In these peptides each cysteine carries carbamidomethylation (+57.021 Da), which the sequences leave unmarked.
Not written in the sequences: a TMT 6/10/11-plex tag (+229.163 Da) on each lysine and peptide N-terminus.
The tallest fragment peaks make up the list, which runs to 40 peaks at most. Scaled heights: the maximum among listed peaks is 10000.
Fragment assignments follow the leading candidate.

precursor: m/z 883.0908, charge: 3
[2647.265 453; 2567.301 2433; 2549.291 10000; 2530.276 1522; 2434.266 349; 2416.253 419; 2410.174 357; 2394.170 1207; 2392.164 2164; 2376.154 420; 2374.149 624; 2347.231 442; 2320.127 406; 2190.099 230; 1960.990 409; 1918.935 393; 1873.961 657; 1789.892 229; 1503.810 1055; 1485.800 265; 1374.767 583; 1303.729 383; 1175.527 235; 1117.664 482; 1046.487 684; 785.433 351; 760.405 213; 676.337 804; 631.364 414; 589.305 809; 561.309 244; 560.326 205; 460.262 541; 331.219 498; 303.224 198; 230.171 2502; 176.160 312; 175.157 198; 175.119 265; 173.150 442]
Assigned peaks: 331.219: b1 | 460.262: b2 | 589.305: b3 | 676.337: b4 | 1046.487: b8 | 1175.527: b9 | 1789.892: b13 | 1918.935: b14 | 2347.231: b16 | 560.326: y3-98 | 631.364: y4-98 | 760.405: y5-98 | 1117.664: y6-98 | 1303.729: y8-98 | 1374.767: y9-98 | 1503.810: y10-98 | 1873.961: y14-98 | 1960.990: y15-98 | 2416.253: b17-98 | 303.224: a1 | 561.309: a3 | 2647.265: parent | 230.171: intact tag
Shortlist:
  TEESPASDEAGEKEAKS[Phospho]D: high
Modified residues: phosphorylation on S17; Elemental formula: C98[13C]12H179N23[15N]3O46P; Theoretical neutral mass: 2646.2518 Da; Share of listed intensity explained: 37%; Bonds covered: 9 of 17; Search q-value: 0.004; Taxon: Homo sapiens; Observed mass: 2646.251 Da

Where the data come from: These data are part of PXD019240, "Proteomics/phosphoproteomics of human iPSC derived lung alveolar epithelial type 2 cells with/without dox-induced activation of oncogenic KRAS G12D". Sample organism: Homo sapiens. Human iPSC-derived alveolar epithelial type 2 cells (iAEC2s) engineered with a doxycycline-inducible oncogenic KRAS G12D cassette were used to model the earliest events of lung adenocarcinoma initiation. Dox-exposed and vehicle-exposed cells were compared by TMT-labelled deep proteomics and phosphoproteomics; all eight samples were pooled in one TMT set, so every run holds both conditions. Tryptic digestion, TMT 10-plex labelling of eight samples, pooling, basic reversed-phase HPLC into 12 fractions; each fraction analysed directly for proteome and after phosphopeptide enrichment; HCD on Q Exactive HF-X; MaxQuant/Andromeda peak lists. Sample conditions: strain: iPSC line with NKX2-1 GFP and SFTPC tdTomato reporters; material: iPSC-derived alveolar epithelial type 2 cells; genotype: doxycycline-inducible KRAS G12D in AAVS1; extract: phosphopeptide enrichment; tmt mix: doxycycline vs vehicle. Proteolysis was carried out with trypsin. The instrument in this experiment was Q Exactive HF-X. The peak lists were processed by MaxQuant, which moves fragments of known charge to their 1+ m/z.